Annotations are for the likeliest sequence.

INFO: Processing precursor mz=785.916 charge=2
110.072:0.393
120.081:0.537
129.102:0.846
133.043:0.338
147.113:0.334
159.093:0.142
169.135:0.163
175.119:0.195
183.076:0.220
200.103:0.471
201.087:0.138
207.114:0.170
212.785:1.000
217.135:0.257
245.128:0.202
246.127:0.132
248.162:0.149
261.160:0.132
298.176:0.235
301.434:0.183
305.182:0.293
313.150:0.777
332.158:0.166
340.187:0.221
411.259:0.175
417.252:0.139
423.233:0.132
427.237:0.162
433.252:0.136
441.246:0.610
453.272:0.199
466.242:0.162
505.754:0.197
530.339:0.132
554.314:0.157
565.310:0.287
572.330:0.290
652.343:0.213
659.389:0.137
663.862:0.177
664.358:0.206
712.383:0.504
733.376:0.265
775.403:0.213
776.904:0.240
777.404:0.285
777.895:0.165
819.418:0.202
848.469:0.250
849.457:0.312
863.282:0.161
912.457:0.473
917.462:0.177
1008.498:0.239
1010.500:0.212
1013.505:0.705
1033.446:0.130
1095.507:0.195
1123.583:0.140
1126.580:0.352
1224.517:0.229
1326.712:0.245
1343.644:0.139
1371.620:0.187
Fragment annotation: 147.113 (y1); 248.162 (y2); 305.182 (y3); 775.403 (y7); 912.457 (y8); 1013.505 (y9); 1126.580 (y10); 1326.712 (y12); 663.862 (y12^2+); 712.383 (y13^2+); 245.128 (b2); 332.158 (b3); 659.389 (b6); 129.102 (y1-H2O); 427.237 (b4-H2O); 217.135 (a2); 776.904 (p-H2O^2+); 777.404 (p-NH3^2+); 298.176 (int PSL); 411.259 (int PSLL); 466.242 (int LTHN); 110.072 (imm(H)); 120.081 (imm(F)); 664.358 (y12^2+ 13C)
Top hit: FPSLLTHNENLGTK
Chance of being right: 99%
Alternatives: none
Molecular formula: C70H111N19O22
Calculated monoisotopic mass: 1569.8151 Da
Intensity explained: 43%
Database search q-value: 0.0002
Source protein: Large ribosomal subunit protein uL1 (rpl10a, Q6PC69)
Measured neutral mass: 1569.817 Da
Order not shown by the fragments: N8-L11

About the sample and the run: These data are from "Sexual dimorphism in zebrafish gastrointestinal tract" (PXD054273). The biological source of the sample is Danio rerio. Protease for the digest: trypsin. The mass spectrometer used was Q Exactive HF, with HCD as the fragmentation method.